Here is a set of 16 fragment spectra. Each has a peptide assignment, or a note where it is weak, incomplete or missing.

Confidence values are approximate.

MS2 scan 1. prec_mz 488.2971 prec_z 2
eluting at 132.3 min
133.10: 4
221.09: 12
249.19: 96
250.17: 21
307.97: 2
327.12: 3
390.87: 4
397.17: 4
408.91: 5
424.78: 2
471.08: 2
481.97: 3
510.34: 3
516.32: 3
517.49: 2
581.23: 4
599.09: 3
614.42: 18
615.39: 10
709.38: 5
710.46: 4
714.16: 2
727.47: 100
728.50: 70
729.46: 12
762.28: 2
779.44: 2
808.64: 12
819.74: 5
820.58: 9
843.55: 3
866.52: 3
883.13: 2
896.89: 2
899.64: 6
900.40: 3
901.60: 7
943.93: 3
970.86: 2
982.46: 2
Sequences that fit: none found

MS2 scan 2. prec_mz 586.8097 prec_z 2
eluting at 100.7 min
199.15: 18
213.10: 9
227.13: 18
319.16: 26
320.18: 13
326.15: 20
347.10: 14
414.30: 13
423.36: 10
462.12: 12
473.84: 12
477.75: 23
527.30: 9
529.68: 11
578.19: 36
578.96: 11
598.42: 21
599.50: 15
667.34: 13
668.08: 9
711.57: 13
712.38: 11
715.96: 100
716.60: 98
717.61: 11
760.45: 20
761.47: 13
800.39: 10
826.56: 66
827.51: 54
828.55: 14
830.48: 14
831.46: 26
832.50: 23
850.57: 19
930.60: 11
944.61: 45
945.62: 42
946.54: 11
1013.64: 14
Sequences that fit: {"C[+57.0215]WDIALGPLK": "likely, 80%", "something else": "long shot, 20%"}
Fragment ions: 826.56 [y8], 578.19 [prec-H2O++], 319.16 [a2], 598.42 [y6], 347.10 [b2], 414.30 [y4], 711.57 [y7], 462.12 [b3], 527.30 [y5]

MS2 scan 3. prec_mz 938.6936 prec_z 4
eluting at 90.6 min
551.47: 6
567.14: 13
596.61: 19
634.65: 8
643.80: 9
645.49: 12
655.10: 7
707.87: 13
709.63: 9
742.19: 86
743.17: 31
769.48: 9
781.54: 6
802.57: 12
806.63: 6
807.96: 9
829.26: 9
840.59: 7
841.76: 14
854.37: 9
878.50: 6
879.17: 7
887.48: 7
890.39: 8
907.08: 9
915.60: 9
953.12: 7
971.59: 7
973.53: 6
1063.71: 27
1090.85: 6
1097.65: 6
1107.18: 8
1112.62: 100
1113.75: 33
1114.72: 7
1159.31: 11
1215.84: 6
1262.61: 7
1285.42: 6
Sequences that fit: unassigned

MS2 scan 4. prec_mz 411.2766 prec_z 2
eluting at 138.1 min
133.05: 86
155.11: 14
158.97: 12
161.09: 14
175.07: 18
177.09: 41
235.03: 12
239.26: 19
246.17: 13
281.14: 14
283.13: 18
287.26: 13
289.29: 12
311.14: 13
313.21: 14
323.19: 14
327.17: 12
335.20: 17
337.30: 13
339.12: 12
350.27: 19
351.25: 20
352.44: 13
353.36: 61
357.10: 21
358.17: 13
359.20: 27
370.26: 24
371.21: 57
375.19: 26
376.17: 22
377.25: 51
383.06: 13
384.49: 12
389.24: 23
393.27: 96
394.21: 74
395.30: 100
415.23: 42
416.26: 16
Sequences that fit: no reliable match

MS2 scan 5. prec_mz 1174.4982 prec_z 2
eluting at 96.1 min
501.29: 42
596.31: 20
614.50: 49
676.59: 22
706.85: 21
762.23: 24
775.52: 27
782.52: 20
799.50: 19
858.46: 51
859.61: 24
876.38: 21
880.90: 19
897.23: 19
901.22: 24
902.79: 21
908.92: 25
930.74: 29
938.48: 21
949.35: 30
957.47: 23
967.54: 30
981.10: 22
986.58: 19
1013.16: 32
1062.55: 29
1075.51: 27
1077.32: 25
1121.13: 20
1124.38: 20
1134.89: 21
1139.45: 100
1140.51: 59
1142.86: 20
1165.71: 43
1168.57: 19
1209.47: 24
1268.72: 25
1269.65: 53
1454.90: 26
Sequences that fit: {"NSESTLFDSVEGDGAM[+15.9949]MEEGVK": "toss-up, 50%", "NSESTLFDSVEGDGAMM[+15.9949]EEGVK": "toss-up, 40%"}
The doubt is over which residue is modified.
Protein match: Transcription termination factor 1 (TTF1, Q15361)
Fragment ions under the best match: 1139.45 [y11], 1140.51 [y11 isotope], 614.50 [b6-H2O], 1165.71 [prec-H2O++], 501.29 [b5-H2O], 967.54 [y9], 1062.55 [b10-H2O], 1454.90 [y14], 1268.72 [y12], 762.23 [b7-NH3], 1209.47 [b11], 876.38 [b8-H2O]

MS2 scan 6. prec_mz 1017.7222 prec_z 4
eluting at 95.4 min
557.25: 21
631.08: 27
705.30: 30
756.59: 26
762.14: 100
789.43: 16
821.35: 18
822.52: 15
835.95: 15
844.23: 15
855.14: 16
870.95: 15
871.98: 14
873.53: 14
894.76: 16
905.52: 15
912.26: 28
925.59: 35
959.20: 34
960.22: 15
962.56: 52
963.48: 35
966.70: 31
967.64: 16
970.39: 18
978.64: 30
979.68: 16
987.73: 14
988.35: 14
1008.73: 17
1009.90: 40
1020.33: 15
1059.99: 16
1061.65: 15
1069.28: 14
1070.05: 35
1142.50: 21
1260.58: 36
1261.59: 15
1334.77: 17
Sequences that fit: {"SNHQEFEAVAM[+15.9949]PESLESAYPEGSQVGSEVGTVEGSTALK": "very likely, 90%"}
Molecular formula: C172H267N45O67S
Calculated monoisotopic mass: 4066.8590 Da
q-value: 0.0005
Protein match: Transcription termination factor 1 (TTF1, Q15361)
Fragment ions: 962.56 [y10], 1260.58 [b11], 963.48 [y10 isotope], 966.70 [y20++], 705.30 [y7], 631.08 [b11++], 557.25 [b10++], 1334.77 [y14], 1059.99 [b19-H2O++], 1061.65 [y11], 1261.59 [b11 isotope], 905.52 [y9], 1069.28 [b19++], 987.73 [b18++]

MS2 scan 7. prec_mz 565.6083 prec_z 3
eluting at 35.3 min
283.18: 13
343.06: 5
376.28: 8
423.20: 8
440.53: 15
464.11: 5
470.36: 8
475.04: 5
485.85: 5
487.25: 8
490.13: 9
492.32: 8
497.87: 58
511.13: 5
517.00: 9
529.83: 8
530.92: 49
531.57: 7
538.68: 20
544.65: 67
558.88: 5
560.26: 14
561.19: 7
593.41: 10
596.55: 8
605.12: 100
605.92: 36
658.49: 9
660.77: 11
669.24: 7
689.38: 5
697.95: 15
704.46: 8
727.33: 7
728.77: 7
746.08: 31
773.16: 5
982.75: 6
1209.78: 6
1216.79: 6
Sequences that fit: {"M[+15.9949]GPGQPASTC[+57.0215]VHLAPR": "very likely, 90%"}
Molecular formula: C70H115N23O22S2
Calculated monoisotopic mass: 1693.8028 Da
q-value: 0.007
Protein match: Protein moonraker (KIAA0753, Q2KHM9)
Fragment ions: 605.12 [y11++], 497.87 [y14+++], 746.08 [y14++], 593.41 [y5], 517.00 [y15+++], 487.25 [b5], 669.24 [y12++], 343.06 [y3]

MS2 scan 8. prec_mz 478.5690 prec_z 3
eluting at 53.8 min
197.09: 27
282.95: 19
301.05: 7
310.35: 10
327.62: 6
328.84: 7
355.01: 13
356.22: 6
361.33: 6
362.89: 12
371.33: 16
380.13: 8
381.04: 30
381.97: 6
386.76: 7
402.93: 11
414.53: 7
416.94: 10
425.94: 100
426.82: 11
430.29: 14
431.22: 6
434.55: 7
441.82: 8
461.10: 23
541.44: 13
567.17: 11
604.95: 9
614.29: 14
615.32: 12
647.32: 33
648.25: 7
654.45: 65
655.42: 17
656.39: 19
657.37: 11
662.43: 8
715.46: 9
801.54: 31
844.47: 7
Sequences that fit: not identified

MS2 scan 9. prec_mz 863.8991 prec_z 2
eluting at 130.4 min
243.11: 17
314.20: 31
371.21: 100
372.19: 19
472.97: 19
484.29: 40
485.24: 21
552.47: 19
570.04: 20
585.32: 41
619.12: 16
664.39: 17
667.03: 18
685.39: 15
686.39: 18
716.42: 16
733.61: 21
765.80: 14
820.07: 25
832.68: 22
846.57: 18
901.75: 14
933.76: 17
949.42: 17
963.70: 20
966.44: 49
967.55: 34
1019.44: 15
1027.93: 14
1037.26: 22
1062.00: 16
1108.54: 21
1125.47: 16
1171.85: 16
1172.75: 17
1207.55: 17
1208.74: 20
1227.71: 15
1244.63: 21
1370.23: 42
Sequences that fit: unassigned

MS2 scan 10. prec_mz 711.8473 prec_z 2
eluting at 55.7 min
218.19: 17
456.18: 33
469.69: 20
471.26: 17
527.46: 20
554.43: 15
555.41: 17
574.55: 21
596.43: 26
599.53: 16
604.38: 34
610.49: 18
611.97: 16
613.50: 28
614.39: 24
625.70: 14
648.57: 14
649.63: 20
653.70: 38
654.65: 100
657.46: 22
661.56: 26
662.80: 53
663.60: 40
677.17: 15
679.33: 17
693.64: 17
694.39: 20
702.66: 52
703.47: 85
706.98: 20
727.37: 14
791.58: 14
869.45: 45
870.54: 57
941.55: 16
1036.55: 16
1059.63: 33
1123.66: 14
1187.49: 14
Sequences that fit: {"TPTSS[+79.9663]PASSPLVAK": "very likely, 95%"}
Molecular formula: C58H100N15O24P
Calculated monoisotopic mass: 1421.6803 Da
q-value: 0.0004
Protein match: Ribosomal RNA processing protein 1 homolog B (RRP1B, Q14684)
Fragment ions: 662.80 [prec-H3PO4++], 702.66 [prec-H2O++], 869.45 [y9], 456.18 [b5-H3PO4], 661.56 [y13++], 596.43 [y6-H2O], 527.46 [y5], 218.19 [y2], 1036.55 [y10], 554.43 [b5], 1123.66 [y11], 1187.49 [b12-H2O]

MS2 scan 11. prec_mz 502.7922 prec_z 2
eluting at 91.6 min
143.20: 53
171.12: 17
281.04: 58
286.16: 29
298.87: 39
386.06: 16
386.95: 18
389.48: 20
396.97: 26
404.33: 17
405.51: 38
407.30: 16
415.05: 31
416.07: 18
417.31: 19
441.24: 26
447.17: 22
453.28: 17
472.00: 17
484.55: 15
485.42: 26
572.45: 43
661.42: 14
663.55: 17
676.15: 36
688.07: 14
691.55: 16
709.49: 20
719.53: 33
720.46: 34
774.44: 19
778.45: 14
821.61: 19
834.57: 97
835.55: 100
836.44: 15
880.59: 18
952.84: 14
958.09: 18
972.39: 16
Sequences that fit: {"GLDFALLQK": "long shot, 30%", "something else": "likely, 70%"}
Fragment ions: 834.57 [y7], 143.20 [a2], 572.45 [y5], 719.53 [y6], 286.16 [b3], 171.12 [b2]

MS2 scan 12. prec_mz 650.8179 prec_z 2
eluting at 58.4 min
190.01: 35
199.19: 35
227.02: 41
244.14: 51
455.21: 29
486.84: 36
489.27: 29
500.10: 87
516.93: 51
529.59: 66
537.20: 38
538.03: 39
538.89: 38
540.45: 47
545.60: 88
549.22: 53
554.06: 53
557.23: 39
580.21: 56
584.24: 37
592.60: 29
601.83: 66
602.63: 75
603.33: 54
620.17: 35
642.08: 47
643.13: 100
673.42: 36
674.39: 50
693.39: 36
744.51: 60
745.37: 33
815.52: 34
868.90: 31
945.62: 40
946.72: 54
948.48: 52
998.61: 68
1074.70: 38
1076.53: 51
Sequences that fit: not identified

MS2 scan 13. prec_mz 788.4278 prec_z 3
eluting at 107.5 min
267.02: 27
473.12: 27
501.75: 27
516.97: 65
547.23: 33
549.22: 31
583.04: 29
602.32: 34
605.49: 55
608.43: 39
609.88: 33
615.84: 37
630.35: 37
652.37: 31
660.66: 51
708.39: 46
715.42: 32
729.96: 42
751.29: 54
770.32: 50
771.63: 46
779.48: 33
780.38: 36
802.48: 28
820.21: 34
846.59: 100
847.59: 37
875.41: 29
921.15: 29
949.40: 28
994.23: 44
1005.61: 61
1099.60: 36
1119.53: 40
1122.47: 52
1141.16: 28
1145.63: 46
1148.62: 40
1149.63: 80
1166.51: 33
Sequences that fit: not identified

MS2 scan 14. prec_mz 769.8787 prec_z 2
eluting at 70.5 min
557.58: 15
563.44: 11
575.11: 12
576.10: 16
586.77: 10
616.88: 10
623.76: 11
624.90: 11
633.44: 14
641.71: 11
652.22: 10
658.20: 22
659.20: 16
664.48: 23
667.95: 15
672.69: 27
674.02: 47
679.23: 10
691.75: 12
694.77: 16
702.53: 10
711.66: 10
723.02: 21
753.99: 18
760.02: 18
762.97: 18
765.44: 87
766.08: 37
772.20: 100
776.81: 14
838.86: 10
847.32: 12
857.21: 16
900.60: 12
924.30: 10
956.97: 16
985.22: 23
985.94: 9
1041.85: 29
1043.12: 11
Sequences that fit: unidentified

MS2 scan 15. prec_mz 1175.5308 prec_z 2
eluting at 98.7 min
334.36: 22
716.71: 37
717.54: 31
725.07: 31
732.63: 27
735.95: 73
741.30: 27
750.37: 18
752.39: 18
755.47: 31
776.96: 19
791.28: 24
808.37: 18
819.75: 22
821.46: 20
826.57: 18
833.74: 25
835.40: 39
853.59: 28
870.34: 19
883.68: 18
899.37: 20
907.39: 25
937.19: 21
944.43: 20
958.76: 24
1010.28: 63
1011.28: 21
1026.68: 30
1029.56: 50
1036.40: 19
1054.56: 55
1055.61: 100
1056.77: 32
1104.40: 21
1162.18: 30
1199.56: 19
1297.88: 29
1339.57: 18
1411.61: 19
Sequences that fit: no peptide assigned

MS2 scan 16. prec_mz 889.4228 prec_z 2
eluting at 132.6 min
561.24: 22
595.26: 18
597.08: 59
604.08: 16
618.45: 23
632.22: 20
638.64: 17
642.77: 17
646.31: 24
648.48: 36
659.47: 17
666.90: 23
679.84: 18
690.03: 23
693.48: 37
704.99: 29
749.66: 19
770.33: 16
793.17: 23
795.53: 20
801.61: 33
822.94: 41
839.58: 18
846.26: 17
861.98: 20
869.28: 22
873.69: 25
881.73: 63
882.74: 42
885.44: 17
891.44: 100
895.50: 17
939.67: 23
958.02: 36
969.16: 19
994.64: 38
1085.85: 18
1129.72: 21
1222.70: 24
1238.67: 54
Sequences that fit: unassigned

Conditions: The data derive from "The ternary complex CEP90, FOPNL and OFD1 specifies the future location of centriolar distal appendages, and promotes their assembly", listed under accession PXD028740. Species sampled: Homo sapiens. Sample details: strain: HEK293 Flp-In T-REx; material: centrosome-nucleus complexes; extract: streptavidin pull-down (BioID). The digestion used trypsin. Measured on Orbitrap Fusion (CID). Fragment m/z values are accurate only to about 0.5.